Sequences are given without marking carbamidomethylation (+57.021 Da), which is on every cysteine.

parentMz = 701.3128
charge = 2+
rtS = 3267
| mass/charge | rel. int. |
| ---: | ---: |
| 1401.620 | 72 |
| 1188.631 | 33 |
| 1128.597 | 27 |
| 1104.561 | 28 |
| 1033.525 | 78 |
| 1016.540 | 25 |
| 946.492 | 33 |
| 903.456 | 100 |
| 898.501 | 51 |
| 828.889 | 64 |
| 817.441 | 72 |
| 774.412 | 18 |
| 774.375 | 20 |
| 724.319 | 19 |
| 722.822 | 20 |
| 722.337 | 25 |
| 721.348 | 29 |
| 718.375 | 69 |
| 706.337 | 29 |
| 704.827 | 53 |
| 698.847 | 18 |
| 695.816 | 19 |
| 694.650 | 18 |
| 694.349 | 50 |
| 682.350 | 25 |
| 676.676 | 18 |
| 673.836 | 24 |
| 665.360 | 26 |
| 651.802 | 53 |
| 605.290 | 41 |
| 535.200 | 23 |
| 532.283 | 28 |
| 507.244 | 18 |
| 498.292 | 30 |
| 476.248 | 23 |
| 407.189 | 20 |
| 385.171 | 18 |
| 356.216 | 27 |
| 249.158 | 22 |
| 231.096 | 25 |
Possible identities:
#1 AFFEEICESNR	60%
Precursor neutral mass: 1400.611 Da
Ion assignments: nothing assigned

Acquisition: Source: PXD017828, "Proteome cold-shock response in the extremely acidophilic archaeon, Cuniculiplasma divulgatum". Species sampled: Cuniculiplasma divulgatum. The sample: strain: S5 (JCM 30642T); material: cells; medium: modified DSMZ medium 88. Enzyme used for proteolysis: trypsin.